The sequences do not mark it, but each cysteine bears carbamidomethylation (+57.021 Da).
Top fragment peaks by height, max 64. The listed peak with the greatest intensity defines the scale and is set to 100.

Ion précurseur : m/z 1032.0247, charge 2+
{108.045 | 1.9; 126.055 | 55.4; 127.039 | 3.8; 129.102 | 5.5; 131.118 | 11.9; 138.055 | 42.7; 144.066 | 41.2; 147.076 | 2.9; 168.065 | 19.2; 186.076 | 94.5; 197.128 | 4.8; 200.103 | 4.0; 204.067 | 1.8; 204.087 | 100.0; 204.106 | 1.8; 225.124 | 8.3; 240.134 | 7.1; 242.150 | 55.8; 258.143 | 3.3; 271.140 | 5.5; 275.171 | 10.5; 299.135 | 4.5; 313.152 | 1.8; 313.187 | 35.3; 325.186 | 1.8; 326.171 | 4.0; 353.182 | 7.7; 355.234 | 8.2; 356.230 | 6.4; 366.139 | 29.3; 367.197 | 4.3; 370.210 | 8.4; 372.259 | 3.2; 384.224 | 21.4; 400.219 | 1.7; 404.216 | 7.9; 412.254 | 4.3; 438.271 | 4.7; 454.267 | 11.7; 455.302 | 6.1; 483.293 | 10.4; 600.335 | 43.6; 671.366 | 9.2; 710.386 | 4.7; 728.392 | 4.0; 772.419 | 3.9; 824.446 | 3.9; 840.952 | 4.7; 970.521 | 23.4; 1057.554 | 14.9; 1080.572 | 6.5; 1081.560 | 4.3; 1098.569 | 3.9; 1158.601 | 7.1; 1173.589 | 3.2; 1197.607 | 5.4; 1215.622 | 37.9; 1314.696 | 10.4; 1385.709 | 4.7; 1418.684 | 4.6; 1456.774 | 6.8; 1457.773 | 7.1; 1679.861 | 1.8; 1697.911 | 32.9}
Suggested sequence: LQAAVGTSPTTAPVEKQ plus O-linked sugar of composition HexNAc1Hex1 (+365.132 Da), site not determined (0.90)
Observed mass: 2062.035 Da
Peaks accounted for:
  147.076 y1
  275.171 y2
  404.216 y3
  600.335 y5
  671.366 y6
  772.419 y7
  970.521 y9
  1057.554 y10
  1158.601 y11
  1215.622 y12
  1314.696 y13
  1456.774 y15
  242.150 b2
  313.187 b3
  384.224 b4
  483.293 b5
  728.392 b8
  1098.569 b12
  258.143 y2-17
  1197.607 y12-18
  225.124 b2-17
  367.197 b4-17
  710.386 b8-18
  1080.572 b12-18
  1081.560 b12-17
  356.230 a4
  138.055 HexNAc fragment
  144.066 HexNAc fragment
  168.065 HexNAc-2H2O
  186.076 HexNAc-H2O
  204.087 HexNAc
  366.139 HexHexNAc
  1697.911 Y0
  197.128 internal-PV
  200.103 internal-QA
  271.140 internal-QAA
  326.171 internal-PVE
  370.210 internal-QAAV
  454.267 internal-PVEK
  1457.773 y15 iso1

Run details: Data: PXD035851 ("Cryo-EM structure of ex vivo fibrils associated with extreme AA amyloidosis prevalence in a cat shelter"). Sample from Felis catus. AA amyloid fibrils were extracted post-mortem from the kidney of a domestic short hair cat that died of renal failure in a shelter with high AA amyloidosis prevalence. The fibril extract was analysed by cryo-EM for structure and by LC-MS/MS to identify the fibril protein (serum amyloid A). There is a single proteomics run and no comparison groups. The sample: strain: domestic short hair; material: kidney; health: AA amyloidosis with renal failure; setting: animal shelter. The digesting enzyme was trypsin. How were the spectra acquired? On Q Exactive, using HCD.